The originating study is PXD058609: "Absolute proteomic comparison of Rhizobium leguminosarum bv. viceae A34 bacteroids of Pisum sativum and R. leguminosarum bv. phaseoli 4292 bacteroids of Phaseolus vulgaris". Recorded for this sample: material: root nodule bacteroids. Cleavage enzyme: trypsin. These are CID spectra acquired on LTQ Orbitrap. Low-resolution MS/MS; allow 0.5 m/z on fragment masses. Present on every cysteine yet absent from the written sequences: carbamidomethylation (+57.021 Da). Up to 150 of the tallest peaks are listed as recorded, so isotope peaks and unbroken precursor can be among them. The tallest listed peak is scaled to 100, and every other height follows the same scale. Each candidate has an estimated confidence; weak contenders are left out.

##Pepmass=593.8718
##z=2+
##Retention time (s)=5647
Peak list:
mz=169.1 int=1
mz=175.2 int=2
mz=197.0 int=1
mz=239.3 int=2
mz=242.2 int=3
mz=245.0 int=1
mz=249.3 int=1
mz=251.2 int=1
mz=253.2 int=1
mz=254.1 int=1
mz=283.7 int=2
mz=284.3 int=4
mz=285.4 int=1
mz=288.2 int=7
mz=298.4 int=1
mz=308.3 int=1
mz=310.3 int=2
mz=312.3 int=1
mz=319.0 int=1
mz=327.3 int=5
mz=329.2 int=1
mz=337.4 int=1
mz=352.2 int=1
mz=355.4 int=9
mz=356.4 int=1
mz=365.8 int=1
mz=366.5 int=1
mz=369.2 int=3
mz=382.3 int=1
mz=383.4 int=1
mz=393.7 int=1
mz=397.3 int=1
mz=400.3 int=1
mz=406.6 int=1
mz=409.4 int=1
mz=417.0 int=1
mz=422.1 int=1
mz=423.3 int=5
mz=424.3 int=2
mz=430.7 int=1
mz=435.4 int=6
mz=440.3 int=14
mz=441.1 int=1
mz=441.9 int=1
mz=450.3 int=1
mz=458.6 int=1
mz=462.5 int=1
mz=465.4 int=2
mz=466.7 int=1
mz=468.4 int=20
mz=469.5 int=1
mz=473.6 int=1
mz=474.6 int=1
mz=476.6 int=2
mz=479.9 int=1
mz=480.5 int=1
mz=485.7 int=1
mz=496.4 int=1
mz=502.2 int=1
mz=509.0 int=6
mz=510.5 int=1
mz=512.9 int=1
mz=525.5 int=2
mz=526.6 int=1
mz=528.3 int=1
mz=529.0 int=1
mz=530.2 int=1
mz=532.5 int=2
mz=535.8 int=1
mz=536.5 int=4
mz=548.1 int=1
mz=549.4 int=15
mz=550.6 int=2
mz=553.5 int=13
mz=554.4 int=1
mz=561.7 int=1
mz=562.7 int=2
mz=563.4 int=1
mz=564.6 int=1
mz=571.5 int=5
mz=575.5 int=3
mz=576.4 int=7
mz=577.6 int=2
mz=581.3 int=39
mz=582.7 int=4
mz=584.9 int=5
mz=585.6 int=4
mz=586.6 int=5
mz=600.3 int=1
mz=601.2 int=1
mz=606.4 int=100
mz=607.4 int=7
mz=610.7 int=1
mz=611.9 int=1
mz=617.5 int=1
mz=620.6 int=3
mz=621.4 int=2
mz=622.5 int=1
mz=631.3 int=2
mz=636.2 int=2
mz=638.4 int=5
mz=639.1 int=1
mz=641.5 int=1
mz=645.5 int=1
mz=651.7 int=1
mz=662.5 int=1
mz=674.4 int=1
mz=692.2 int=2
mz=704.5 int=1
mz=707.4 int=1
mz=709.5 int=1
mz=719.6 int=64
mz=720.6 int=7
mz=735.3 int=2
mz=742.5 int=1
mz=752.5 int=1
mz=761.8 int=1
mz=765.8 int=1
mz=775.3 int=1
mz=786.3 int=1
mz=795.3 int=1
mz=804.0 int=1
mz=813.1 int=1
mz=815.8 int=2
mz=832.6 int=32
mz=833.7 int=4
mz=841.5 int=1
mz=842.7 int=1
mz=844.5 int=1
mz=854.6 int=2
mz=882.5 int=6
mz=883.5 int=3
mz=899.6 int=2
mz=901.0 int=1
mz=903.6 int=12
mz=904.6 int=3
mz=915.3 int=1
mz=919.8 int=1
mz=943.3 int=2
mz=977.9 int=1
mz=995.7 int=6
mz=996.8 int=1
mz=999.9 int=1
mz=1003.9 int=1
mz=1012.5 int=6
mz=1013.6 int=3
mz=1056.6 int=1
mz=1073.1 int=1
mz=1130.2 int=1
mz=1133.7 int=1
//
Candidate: LGLALIGNFLR [0.99]
Chemical formula: C56H95N15O13; Monoisotopic mass: 1185.7234 Da; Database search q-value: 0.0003; Protein: Imidazole glycerol phosphate synthase subunit HisH (hisH, A0A7M3E246); Location: 203-213; Measured neutral mass: 1185.729 Da; Residues whose order the peaks leave open: L1-G2
Peak assignments: 175.2 (y1) | 284.3 (b3) | 288.2 (y2) | 327.3 (a4) | 355.4 (b4) | 356.4 (b4 13C) | 435.4 (y3) | 440.3 (a5) | 468.4 (b5) | 469.5 (b5 13C) | 509.0 (y9++) | 549.4 (y4) | 550.6 (y4 13C) | 553.5 (a6) | 581.3 (b6) | 584.9 (precursor-H2O++) | 606.4 (y5) | 607.4 (y5 13C) | 620.6 (b7-H2O) | 638.4 (b7) | 719.6 (y6) | 720.6 (y6 13C) | 832.6 (y7) | 833.7 (y7 13C) | 882.5 (b9-NH3) | 883.5 (b9-NH3 13C) | 899.6 (b9) | 903.6 (y8) | 904.6 (y8 13C) | 995.7 (b10-NH3) | 996.8 (b10-NH3 13C) | 1012.5 (b10) | 1013.6 (b10 13C)